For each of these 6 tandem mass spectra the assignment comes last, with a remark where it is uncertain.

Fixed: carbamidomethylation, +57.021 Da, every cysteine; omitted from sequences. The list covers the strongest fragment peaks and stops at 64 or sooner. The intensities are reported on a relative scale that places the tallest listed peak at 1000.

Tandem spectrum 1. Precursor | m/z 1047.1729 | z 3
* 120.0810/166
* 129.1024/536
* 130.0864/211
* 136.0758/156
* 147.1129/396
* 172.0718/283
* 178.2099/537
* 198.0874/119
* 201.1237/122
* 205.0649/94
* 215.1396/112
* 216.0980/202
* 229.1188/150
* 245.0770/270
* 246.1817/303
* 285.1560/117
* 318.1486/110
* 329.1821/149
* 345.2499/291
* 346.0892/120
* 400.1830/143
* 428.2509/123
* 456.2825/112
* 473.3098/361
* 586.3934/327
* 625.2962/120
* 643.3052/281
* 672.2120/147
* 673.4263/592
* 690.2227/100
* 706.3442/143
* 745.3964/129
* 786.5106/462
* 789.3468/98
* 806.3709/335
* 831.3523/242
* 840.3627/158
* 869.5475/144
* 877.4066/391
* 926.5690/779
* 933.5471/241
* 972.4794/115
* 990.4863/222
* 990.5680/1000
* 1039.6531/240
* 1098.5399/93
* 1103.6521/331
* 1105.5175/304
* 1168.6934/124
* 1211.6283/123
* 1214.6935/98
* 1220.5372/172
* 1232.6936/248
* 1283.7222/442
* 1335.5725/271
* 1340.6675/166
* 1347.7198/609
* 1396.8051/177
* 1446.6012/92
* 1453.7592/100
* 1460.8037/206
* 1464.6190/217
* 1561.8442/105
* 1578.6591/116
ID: GNLDKDYALDDDENTLDELGM[+15.9949]LSLQVVK
How sure: 99%
Other possibilities: -
Calculated mass: 3138.4915 Da | Order not shown by the fragments: G1-N2, K5-D6
Peak identities: {"129.1024": "y1-H2O", "130.0864": "y1-NH3", "136.0758": "immonium Y", "147.1129": "y1", "172.0718": "b2", "198.0874": "internal NT-H2O", "201.1237": "internal LS", "205.0649": "internal GM[+15.9949]", "215.1396": "internal TL", "216.0980": "internal NT", "229.1188": "internal LD", "245.0770": "internal DE", "246.1817": "y2", "285.1560": "b3", "318.1486": "internal LGM[+15.9949]", "329.1821": "internal NTL", "345.2499": "y3", "346.0892": "internal DDD", "400.1830": "b4", "428.2509": "internal SLQV", "456.2825": "y4-NH3", "473.3098": "y4", "586.3934": "y5", "625.2962": "b6-H2O", "643.3052": "b6", "673.4263": "y6", "786.5106": "y7", "789.3468": "b7-NH3", "806.3709": "b7", "831.3523": "b15-H2O 2+", "840.3627": "b15 2+", "869.5475": "y8-CH4SO", "877.4066": "b8", "926.5690": "y9-CH4SO", "933.5471": "y8", "972.4794": "b9-H2O", "990.4863": "b9", "990.5680": "y9", "1039.6531": "y10-CH4SO", "1103.6521": "y10", "1105.5175": "b10", "1168.6934": "y11-CH4SO", "1214.6935": "y11-H2O", "1220.5372": "b11", "1232.6936": "y11", "1283.7222": "y12-CH4SO", "1335.5725": "b12", "1347.7198": "y12", "1396.8051": "y13-CH4SO", "1446.6012": "b13-H2O", "1460.8037": "y13", "1464.6190": "b13", "1561.8442": "y14", "1578.6591": "b14"}

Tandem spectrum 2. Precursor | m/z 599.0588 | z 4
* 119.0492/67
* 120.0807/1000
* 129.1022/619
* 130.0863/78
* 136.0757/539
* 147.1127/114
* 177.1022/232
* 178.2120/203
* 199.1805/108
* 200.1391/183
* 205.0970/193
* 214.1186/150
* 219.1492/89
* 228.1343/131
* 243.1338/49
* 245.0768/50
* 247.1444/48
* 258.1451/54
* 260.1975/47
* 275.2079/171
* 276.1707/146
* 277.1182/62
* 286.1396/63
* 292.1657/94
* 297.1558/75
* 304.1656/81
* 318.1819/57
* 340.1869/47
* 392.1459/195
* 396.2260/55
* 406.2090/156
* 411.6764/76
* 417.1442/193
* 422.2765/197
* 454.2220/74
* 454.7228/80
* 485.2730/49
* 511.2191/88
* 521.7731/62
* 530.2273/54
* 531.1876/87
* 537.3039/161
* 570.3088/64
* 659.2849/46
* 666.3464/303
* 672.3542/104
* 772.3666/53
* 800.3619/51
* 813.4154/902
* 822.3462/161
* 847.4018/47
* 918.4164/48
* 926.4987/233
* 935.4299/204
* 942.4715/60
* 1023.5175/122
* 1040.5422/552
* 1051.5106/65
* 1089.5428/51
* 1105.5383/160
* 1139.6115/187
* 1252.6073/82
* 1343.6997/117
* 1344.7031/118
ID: YKNPM[+15.9949]GDLIGFVNIFEDFKK isolated at M+2
How sure: 99%
Other possibilities: -
Calculated mass: 2390.1981 Da | Order not shown by the fragments: Y1-K2, P4-D7
Peak identities: {"120.0807": "immonium F", "129.1022": "y1-H2O", "130.0863": "y1-NH3", "136.0757": "immonium Y", "147.1127": "y1", "177.1022": "internal GF-CO", "200.1391": "internal NI-CO", "205.0970": "internal GF", "214.1186": "internal VN", "219.1492": "internal FV-CO", "228.1343": "internal NI", "245.0768": "internal ED", "247.1444": "internal FV", "275.2079": "y2", "276.1707": "internal FK", "277.1182": "internal FE", "286.1396": "internal GDL", "292.1657": "b2", "304.1656": "internal GFV", "318.1819": "internal IGF", "392.1459": "internal FED", "406.2090": "b3", "411.6764": "b7 2+", "417.1442": "internal PM[+15.9949]GD", "422.2765": "y3", "530.2273": "internal PM[+15.9949]GDL", "537.3039": "y4", "570.3088": "y9 2+", "666.3464": "y5", "672.3542": "y11 2+", "813.4154": "y6", "822.3462": "b7", "926.4987": "y7", "935.4299": "b8", "1023.5175": "y8-NH3", "1040.5422": "y8", "1105.5383": "b10", "1139.6115": "y9", "1252.6073": "b11", "1343.6997": "y11", "1344.7031": "y11 isotope"}

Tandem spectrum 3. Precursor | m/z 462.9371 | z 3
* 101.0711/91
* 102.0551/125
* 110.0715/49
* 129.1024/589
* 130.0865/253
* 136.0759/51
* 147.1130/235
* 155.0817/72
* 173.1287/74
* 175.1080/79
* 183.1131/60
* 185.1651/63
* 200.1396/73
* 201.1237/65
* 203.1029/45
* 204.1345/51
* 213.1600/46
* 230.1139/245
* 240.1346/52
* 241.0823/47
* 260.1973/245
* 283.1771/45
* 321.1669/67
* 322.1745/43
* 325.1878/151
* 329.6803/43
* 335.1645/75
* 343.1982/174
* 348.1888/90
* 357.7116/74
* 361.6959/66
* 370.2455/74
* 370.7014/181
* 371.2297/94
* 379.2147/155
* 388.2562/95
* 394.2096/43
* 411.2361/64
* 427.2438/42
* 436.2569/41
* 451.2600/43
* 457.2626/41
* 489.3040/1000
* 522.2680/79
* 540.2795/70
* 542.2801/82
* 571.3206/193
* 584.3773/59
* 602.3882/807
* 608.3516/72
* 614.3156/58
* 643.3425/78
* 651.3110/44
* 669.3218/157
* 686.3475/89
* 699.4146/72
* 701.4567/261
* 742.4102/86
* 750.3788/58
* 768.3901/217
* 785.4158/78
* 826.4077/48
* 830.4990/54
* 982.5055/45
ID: none found

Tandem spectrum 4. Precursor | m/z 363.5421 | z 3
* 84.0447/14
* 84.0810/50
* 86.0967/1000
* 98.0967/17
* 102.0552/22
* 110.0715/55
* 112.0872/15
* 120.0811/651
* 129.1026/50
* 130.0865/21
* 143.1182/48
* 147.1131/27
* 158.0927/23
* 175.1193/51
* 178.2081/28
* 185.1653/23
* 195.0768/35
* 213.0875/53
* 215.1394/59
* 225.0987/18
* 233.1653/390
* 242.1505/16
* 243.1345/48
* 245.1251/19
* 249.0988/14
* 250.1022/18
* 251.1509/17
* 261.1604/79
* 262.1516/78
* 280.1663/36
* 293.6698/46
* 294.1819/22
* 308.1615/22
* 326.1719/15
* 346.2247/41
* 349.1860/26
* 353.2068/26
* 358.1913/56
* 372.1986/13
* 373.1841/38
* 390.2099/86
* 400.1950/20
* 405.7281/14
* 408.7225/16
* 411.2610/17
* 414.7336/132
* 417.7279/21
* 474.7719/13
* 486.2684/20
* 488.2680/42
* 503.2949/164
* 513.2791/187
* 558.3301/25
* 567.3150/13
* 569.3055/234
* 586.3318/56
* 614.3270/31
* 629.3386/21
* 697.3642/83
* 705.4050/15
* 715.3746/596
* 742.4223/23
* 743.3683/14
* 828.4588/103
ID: FLIN[+0.9840]PTNLR
How sure: 95%
Other possibilities: -
Calculated mass: 1087.6026 Da | Order not shown by the fragments: F1-L2, N4-P5, T6-L8
Peak identities: {"86.0967": "immonium L/I", "112.0872": "immonium R-NH3", "120.0811": "immonium F", "158.0927": "y1-NH3", "175.1193": "y1", "213.0875": "internal N[+0.9840]P", "233.1653": "a2", "261.1604": "b2", "326.1719": "internal IN[+0.9840]P", "349.1860": "y6-H2O 2+", "358.1913": "y6 2+", "405.7281": "y7-H2O 2+", "414.7336": "y7 2+", "486.2684": "y4-NH3", "503.2949": "y4", "697.3642": "y6-H2O", "715.3746": "y6", "828.4588": "y7"}

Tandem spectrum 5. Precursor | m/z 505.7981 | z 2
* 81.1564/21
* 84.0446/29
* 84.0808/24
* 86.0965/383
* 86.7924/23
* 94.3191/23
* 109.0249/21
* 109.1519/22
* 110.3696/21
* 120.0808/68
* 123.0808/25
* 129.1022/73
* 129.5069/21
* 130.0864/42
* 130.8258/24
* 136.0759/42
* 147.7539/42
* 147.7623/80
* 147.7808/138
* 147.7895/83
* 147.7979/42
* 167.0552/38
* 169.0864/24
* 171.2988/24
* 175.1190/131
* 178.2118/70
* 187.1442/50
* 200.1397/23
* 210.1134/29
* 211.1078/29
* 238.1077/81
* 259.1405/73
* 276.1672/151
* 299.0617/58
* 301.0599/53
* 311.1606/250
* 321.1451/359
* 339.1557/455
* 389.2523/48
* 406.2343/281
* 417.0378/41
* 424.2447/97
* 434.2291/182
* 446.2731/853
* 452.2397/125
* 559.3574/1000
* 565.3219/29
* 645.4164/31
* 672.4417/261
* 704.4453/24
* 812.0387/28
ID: not identified

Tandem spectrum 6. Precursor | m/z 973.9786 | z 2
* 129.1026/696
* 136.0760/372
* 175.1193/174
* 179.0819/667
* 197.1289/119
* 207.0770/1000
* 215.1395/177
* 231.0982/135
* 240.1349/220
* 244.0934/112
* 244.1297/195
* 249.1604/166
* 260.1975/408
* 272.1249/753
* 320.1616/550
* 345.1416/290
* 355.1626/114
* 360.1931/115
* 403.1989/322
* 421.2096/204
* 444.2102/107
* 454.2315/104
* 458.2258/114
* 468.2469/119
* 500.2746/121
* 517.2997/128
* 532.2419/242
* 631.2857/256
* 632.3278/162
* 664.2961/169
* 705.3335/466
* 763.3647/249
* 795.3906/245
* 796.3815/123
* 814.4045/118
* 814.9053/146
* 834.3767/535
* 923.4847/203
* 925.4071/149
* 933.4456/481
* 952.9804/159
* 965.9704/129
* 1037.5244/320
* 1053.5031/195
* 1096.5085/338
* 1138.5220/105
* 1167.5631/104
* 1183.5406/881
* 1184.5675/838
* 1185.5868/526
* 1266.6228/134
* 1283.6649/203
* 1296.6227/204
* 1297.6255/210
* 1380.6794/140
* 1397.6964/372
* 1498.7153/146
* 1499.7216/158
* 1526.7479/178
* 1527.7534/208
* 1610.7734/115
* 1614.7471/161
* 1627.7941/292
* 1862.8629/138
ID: [+42.0106]-YLTENVFNKYDQEKL isolated at M+1
How sure: 70%
Other possibilities: [+42.0106]-YLTEN[+0.9840]VFNKYDQEKL (20%)
Peak identities for the leading candidate: {"136.0760": "immonium Y", "260.1975": "y2", "345.1416": "internal TEN", "444.2102": "internal TENV", "458.2258": "internal LTEN", "500.2746": "y4-NH3", "517.2997": "y4", "632.3278": "y5", "795.3906": "y6", "796.3815": "y6 isotope", "814.4045": "y13 2+", "814.9053": "y13 2+ isotope", "923.4847": "y7", "1037.5244": "y8", "1167.5631": "y9-NH3", "1266.6228": "y10-NH3", "1283.6649": "y10", "1296.6227": "b10-H2O", "1297.6255": "b10-NH3", "1380.6794": "y11-NH3", "1397.6964": "y11", "1526.7479": "y12", "1527.7534": "y12 isotope", "1610.7734": "y13-NH3", "1627.7941": "y13"}

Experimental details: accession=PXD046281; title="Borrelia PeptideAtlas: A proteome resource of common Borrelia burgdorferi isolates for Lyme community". The sample derives from Borreliella burgdorferi. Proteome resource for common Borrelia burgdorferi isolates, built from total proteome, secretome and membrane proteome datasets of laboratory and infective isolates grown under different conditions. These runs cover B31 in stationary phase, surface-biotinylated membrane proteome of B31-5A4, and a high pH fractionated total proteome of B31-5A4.